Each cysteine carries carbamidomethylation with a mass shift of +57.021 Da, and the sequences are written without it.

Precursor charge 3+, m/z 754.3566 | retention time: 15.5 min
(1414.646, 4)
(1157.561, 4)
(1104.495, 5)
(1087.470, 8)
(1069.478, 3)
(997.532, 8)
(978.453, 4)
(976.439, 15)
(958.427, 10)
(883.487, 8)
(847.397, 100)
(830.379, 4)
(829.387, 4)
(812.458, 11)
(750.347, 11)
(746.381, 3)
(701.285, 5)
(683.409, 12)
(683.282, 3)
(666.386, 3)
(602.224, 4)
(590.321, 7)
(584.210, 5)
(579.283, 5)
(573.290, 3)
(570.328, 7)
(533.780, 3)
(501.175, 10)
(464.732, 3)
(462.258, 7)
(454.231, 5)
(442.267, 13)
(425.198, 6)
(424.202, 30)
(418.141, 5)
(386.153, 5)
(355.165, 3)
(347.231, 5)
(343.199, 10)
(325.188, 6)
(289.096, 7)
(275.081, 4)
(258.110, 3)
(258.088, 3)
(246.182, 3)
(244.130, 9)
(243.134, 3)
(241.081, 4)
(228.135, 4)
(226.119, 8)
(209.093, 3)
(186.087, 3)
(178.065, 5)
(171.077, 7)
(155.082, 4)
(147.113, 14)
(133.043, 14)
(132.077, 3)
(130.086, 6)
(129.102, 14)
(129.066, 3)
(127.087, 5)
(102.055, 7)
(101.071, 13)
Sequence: DKVVQLEANCQEPCQDTVK (near certain, 99%)
Chemical formula: C92H153N27O35S2
Calculated mass: 2260.0464 Da
Mass error: +0.7 ppm
Intensity explained: 84%
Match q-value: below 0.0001
Residues whose order the peaks leave open: D1-K2
Matched peaks:
(1414.646, 4) "b12"
(1157.561, 4) "b10"
(1104.495, 5) "y9"
(1087.470, 8) "y9-NH3"
(1069.478, 3) "none"
(997.532, 8) "b9"
(978.453, 4) "none"
(976.439, 15) "y8"
(958.427, 10) "y8-H2O"
(883.487, 8) "b8"
(847.397, 100) "y7"
(830.379, 4) "y7-NH3"
(829.387, 4) "y7-H2O"
(812.458, 11) "b7"
(750.347, 11) "y6"
(746.381, 3) "none"
(701.285, 5) "none"
(683.409, 12) "b6"
(683.282, 3) "none"
(666.386, 3) "b6-NH3"
(602.224, 4) "internal PCQDT"
(590.321, 7) "y5"
(584.210, 5) "none"
(579.283, 5) "b10 2+"
(573.290, 3) "y5-NH3"
(570.328, 7) "b5"
(533.780, 3) "none"
(501.175, 10) "internal PCQD"
(464.732, 3) "none"
(462.258, 7) "y4"
(454.231, 5) "none"
(442.267, 13) "b4"
(425.198, 6) "none"
(424.202, 30) "y7 2+"
(418.141, 5) "internal CQE"
(386.153, 5) "none"
(355.165, 3) "none"
(347.231, 5) "y3"
(343.199, 10) "b3"
(325.188, 6) "b3-H2O"
(289.096, 7) "internal CQ"
(275.081, 4) "internal NC"
(258.110, 3) "internal QE"
(258.088, 3) "none"
(246.182, 3) "y2"
(244.130, 9) "b2"
(243.134, 3) "internal LE"
(241.081, 4) "none"
(228.135, 4) "internal VQ"
(226.119, 8) "b2-H2O"
(209.093, 3) "none"
(186.087, 3) "internal AN"
(178.065, 5) "none"
(171.077, 7) "none"
(155.082, 4) "none"
(147.113, 14) "y1"
(133.043, 14) "C(cam) immonium"
(132.077, 3) "none"
(130.086, 6) "y1-NH3"
(129.102, 14) "y1-H2O"
(129.066, 3) "none"
(127.087, 5) "none"
(102.055, 7) "E immonium"
(101.071, 13) "Q immonium"

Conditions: Proteolysis: trypsin. The measurements were made on Orbitrap Exploris 480.